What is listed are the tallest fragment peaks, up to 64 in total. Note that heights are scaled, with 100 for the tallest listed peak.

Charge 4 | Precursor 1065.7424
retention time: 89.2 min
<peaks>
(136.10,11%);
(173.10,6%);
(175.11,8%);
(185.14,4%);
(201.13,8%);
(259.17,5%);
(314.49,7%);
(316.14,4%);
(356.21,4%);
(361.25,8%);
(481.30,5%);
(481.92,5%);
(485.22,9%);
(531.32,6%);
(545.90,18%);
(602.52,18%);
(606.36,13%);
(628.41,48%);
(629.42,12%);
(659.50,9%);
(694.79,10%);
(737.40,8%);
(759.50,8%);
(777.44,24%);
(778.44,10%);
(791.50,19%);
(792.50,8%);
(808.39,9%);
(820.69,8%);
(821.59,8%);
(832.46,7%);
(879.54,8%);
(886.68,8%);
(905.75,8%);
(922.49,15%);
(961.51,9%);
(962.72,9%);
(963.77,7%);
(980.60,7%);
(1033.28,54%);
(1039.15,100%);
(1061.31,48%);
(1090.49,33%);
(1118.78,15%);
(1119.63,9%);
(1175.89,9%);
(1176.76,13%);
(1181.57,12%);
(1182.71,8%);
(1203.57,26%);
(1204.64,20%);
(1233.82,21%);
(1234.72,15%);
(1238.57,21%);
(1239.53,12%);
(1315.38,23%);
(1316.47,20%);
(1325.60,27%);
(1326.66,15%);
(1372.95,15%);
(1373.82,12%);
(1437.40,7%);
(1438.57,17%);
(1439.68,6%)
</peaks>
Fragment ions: y6+ at 777.44; y15++ at 905.75; y19++ at 1118.78; y20++ at 1175.89; y21++ at 1233.82; y22++ at 1315.38; y23++ at 1372.95; y24++ at 1437.40; b5+ at 606.36; b7+ at 832.46; b8+ at 961.51; b8++ at 481.30; b9+ at 1090.49; b9++ at 545.90; b10+ at 1203.57; b10++ at 602.52; imm Y at 136.10; y6+ iso1 at 778.44; b10+ iso1 at 1204.64
Candidate: HLEPEPEEEIIAEDYDDDPVDYEATRIEGLPPSWYK (90%)
Modifications: none
Elemental formula: C191H275N43O68
Error: +0.5 ppm
Matched intensity: 30%
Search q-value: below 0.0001
Source protein: Polyglutamine-binding protein 1 (Pqbp1, Q91VJ5)
Species: Mus musculus
Neutral mass: 4258.940 Da

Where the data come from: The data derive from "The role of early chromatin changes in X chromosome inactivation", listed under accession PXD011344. This sample is of Mus musculus origin. The sample: strain: TX1072 female embryonic stem cell line or derived clone; material: embryonic stem cell nuclear extract; extract: anti-FLAG immunoprecipitation, on-bead digest. Protease: trypsin. Fragmentation by HCD; spectra measured on Orbitrap Fusion. Fragment m/z values are accurate only to about 0.5.